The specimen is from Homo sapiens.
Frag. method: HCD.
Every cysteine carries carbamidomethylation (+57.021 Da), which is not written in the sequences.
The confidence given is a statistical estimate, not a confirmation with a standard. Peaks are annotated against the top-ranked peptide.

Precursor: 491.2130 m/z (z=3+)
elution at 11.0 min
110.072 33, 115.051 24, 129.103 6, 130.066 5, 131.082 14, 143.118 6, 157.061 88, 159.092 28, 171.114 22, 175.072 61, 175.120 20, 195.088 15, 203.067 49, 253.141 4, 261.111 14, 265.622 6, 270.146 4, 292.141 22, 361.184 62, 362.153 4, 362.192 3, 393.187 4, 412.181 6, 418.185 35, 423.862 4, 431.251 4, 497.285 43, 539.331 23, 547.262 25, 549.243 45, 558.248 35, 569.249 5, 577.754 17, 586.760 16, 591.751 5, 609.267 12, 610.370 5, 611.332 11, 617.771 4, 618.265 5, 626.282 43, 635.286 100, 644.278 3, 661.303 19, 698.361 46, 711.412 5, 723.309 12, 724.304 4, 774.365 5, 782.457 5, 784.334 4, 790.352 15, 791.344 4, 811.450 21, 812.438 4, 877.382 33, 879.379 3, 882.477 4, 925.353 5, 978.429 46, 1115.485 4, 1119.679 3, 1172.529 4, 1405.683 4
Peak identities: Imm-H at 110.072, Imm-W at 159.092, a2 at 175.072, y1 at 175.120, int(GH) at 195.088, b2 at 203.067, y4-NH3^2 at 265.622, int(PGH) at 292.141, y3 at 361.184, int(PGHT) at 393.187, y11^3 at 423.862, y4 at 547.262, y9-H2O^2 at 549.243, y9^2 at 558.248, y10-H2O^2 at 577.754, y10^2 at 586.760, int(PGHTSE) at 609.267, y11-H2O^2 at 626.282, y11^2 at 635.286, y5-NH3 at 644.278, y5 at 661.303, y6 at 790.352, y7 at 877.382, y8 at 978.429, y9 at 1115.485
Top hit: SDPGHTSENWGER 99%
Elemental formula: C60H86N20O24; Mass error: +3.2 ppm; Share of listed intensity explained: 60%; Bonds covered: 10 of 12; Protein match: Ankyrin repeat domain-containing protein 12 (ANKRD12, Q6UB98); Protein's organism: Homo sapiens; Observed mass: 1470.617 Da